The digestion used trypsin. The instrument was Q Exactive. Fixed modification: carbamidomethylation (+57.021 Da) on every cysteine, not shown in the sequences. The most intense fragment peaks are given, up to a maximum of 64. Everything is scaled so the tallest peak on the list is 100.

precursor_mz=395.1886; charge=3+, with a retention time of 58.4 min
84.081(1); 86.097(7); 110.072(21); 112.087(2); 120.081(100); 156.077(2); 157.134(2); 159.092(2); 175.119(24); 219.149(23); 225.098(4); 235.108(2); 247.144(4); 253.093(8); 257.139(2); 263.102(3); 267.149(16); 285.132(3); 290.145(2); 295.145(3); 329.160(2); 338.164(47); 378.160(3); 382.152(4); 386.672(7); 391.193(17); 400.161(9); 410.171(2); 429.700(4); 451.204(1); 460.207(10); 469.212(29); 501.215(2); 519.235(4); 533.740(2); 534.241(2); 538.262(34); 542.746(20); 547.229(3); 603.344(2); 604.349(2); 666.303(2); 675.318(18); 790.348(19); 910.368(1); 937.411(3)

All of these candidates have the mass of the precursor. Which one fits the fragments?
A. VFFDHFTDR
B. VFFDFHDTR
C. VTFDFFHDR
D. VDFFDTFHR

Answer: A (VFFDHFTDR). Matched b and y fragment ions: 11 for A, 9 for B, 3 for C and 4 for D.

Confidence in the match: 99%
Fragment ions: Imm-H (110.072), Imm-R-17 (112.087), Imm-F (120.081), y1 (175.119), a2 (219.149), internal DH-28 (225.098), internal FD-28 (235.108), b2 (247.144), internal DH (253.093), internal HF-28 (257.139), internal FD (263.102), internal FF-28 (267.149), internal HF (285.132), y2 (290.145), internal FF (295.145), y5-18^2 (329.160), y5^2 (338.164), y6-18^2 (386.672), y3 (391.193), internal FDH (400.161), internal FFD (410.171), y7-18^2 (460.207), y7^2 (469.212), y8-18^2 (533.740), y8-18^2 13C (534.241), y4 (538.262), y8^2 (542.746), internal FFDH (547.229), y5 (675.318), y6 (790.348), y7 (937.411)